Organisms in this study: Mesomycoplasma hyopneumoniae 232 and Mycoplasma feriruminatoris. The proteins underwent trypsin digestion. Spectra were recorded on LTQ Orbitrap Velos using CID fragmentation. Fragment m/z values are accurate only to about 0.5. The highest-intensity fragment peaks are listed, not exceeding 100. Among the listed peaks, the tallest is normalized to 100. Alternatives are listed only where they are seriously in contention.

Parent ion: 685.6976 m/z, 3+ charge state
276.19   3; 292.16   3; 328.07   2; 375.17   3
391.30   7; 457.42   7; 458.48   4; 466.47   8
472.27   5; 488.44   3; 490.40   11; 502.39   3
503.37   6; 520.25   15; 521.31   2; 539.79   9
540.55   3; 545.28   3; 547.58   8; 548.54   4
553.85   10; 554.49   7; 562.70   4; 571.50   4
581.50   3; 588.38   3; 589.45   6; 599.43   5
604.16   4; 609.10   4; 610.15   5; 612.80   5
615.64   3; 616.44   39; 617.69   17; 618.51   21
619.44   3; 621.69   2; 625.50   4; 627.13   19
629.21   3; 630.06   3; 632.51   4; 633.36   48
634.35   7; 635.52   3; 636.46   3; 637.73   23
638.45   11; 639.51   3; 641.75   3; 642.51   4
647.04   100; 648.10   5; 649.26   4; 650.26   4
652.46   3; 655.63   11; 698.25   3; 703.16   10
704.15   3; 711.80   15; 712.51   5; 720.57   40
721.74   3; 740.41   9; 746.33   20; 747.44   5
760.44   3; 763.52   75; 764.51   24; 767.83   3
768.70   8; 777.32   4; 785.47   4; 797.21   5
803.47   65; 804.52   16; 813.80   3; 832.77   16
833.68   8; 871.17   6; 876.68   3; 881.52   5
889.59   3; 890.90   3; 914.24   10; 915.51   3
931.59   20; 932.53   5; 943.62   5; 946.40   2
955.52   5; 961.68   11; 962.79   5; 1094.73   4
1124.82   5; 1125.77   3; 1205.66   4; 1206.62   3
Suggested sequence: KFNLLFPTYQGIIEDEK
Assignment confidence: confident
PTMs: none
Chemical formula: C97H147N21O28
Monoisotopic mass: 2054.0724 Da
Precursor error: -0.7 ppm
Share of listed intensity explained: 60%
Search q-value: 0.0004
Protein match: glycine--tRNA ligase (glyS, Q601Z0)
Organism: Mesomycoplasma hyopneumoniae
Measured neutral mass: 2054.071 Da
Explained peaks: {"y(11)^2": 647.04, "b(6)": 763.52, "y(7)": 803.47, "y(5)": 633.36, "y(12)^2": 720.57, "b(5)": 616.44, "b(6) 13C": 764.51, "y(6)": 746.33, "y(8)": 931.59, "b(10)^2": 627.13, "y(7) 13C": 804.52, "y(4)": 520.25, "b(11)^2": 655.63, "b(8)": 961.68, "b(12)-H2O^2": 703.16, "b(9)-H2O^2": 553.85, "y(8)^2": 466.47, "y(3)": 391.30, "y(5) 13C": 634.35, "b(4)": 503.37, "b(8)-H2O": 943.62, "y(8) 13C": 932.53, "y(6) 13C": 747.44, "b(8) 13C": 962.79, "b(5)-NH3": 599.43, "y(7)-H2O": 785.47, "y(4) 13C": 521.31}